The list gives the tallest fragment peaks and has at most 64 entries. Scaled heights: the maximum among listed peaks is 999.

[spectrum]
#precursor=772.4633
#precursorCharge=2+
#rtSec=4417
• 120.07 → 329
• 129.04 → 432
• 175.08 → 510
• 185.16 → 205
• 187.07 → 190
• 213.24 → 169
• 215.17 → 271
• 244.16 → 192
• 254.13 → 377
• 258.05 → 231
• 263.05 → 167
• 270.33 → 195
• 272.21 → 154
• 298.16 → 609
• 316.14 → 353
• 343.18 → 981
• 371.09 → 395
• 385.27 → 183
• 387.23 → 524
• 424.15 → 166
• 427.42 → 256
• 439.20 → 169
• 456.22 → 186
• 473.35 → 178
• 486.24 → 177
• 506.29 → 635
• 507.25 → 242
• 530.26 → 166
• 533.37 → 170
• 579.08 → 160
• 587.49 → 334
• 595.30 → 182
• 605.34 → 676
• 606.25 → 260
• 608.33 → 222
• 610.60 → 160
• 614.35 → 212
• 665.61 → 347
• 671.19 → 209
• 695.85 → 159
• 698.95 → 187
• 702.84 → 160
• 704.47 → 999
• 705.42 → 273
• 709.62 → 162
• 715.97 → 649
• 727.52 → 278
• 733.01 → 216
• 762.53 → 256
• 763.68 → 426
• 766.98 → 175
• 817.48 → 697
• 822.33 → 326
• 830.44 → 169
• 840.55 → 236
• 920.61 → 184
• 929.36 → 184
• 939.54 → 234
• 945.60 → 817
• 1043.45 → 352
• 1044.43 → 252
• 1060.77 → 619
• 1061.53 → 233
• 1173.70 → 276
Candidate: LTGVIDKLVVYPAR, confident
Modified residues: none; Calculated monoisotopic mass: 1542.9134 Da; Mass error: -0.9 ppm; Matched intensity: 56%; Bond coverage: 12 of 13; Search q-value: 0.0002; Order not fixed by the main ion series: P12-A13
Ion assignments: 175.08: y1 | 187.07: a2 | 215.17: b2 | 244.16: a3 | 254.13: b3-H2O | 272.21: b3 | 343.18: y3 | 371.09: b4 | 473.35: y8 2+ | 506.29: y4 | 507.25: y4 isotope | 587.49: y10 2+ | 605.34: y5 | 606.25: y5 isotope | 665.61: y12 2+ | 704.47: y6 | 705.42: y6 isotope | 715.97: y13 2+ | 727.52: b7 | 763.68: precursor-H2O 2+ | 817.48: y7 | 840.55: b8 | 939.54: b9 | 945.60: y8 | 1060.77: y9 | 1173.70: y10

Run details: Organisms in this study: Rhizobium sp. Leaf68 and Sphingomonas sp. Leaf257. Digestion enzyme: trypsin. Acquisition details: instrument Orbitrap Fusion, fragmentation HCD. Fragment tolerance: 0.5 m/z.